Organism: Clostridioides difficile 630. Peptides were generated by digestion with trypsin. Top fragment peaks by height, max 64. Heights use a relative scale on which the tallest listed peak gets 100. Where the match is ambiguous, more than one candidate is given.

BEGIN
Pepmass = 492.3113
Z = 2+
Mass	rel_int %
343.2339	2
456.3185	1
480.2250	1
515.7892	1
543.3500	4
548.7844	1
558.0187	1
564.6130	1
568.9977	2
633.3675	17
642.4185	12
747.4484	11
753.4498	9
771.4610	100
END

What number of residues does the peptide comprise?
9 residues long.

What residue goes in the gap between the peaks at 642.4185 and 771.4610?
The match is glutamate (E): gap 129.0425, residue mass 129.0426.

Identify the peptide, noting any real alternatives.
VIEVSIPVK
Chance of being right: 0.99

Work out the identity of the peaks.
343.23 is y3, 456.32 is y4, 543.35 is y5, 642.42 is y6, 753.45 is y7-H2O, 771.46 is y7

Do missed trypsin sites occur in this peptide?
Count: 0.

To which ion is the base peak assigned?
It is y7 at m/z 771.4610: the last 7 residues (EVSIPVK), charge 1+.

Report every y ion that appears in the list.
y3, y4, y5, y6 and y7.

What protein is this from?
NAD-specific glutamate dehydrogenase (gluD, P27346), residues 39 to 47 (shared; other genes: 1).